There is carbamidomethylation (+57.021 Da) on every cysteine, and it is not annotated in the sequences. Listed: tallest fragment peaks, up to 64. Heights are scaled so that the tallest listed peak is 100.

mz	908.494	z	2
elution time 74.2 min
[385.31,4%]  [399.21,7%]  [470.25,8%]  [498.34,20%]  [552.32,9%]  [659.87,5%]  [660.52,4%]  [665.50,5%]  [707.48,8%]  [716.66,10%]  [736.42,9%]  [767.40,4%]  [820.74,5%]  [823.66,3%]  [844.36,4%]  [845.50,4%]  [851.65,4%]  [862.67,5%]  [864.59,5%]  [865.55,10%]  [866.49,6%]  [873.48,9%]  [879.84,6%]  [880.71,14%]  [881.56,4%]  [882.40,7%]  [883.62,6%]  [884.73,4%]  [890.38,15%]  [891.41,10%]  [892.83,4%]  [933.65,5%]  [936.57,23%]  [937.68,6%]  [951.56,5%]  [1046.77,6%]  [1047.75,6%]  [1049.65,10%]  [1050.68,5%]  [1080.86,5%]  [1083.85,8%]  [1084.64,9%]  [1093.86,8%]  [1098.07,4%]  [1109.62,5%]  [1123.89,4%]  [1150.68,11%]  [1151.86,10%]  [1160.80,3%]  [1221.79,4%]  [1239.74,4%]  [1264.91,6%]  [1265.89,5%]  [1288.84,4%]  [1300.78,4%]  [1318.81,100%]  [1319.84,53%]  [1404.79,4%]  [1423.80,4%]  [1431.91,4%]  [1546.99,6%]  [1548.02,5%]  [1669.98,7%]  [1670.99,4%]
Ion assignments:
552.32	y4
665.50	y5
736.42	y6
865.55	y7
936.57	y8
1049.65	y9
1150.68	y10
1221.79	y11
1318.81	y12
1431.91	y13
716.66	y13++
1546.99	y14
823.66	y15++
385.31	b4
498.34	b5
767.40	b8
951.56	b10
1264.91	b13
1669.98	b16
1300.78	y12-H2O
862.67	b9-H2O
933.65	b10-H2O
470.25	a5
866.49	y7 isotope
937.68	y8 isotope
1050.68	y9 isotope
1151.86	y10 isotope
1265.89	b13 isotope
1319.84	y12 isotope
1548.02	y14 isotope
1670.99	b16 isotope
What it could be:
- GIVDLPATLAEALEEFK: firm
Modified residues: none
Molecular formula: C83H134N18O27
Monoisotopic mass: 1814.9666 Da
Bond coverage: 13 of 16
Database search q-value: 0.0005
Neutral mass: 1814.973 Da
Peptide ends: one end was not made by the enzyme
Residues whose order the peaks leave open: G1-I2, E14-F16

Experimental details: This sample is of Bacillus subtilis subsp. subtilis str. 168 origin. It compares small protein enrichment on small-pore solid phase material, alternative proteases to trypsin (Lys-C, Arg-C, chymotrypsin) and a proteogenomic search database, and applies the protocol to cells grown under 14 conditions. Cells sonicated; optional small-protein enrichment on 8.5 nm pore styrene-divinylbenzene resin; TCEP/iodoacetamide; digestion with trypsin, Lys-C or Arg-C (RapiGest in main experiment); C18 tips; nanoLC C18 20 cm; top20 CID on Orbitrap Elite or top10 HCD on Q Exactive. Sample details: strain: 168 trp+; material: cells (intracellular proteins); extract: Lys-C digest; method: LTQ Orbitrap Elite, CID. Digestion enzyme: trypsin. Fragmentation type: CID. Fragment masses are of low resolution, good to about 0.5 m/z.